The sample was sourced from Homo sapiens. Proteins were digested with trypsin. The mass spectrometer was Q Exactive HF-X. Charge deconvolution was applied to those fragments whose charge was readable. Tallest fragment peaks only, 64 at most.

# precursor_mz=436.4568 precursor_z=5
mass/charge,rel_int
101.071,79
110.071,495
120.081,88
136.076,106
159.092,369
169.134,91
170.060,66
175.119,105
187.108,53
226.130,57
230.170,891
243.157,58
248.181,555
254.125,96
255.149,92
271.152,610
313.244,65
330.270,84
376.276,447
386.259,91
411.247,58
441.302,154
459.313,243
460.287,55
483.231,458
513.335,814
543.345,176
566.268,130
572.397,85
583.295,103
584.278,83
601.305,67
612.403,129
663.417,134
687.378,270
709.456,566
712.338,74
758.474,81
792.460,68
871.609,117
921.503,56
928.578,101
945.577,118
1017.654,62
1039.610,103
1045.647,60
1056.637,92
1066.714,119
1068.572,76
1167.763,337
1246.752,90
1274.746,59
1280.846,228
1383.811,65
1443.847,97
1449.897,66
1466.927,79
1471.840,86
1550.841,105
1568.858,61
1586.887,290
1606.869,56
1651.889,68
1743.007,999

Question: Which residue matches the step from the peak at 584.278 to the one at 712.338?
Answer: The spacing comes out at 128.060. That corresponds to glutamine (Q), residue mass 128.059.

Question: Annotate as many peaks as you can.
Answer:
y_1	376.276
y_2	513.335
y_3	612.403
y_4	709.456
y_5	1066.714
y_6	1167.763
y_7	1280.846
y_8	1466.927
b_2	271.152
b_4	483.231
b_5	584.278
b_6	712.338
y_8-NH3	1449.897
b_2-NH3	254.125
b_5-H2O	566.268
a_2	243.157
int(TK[TMT6plex]-H2O)	441.302
int(TK[TMT6plex])	459.313
int(ITK[TMT6plex])	572.397
int(WITK[TMT6plex])	758.474
Imm-Q	101.071
Imm-H	110.071
Imm-W	159.092
whole tag	230.170

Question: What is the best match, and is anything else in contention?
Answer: RNPDTQWITK[TMT6plex]PVHK[TMT6plex] (very strong)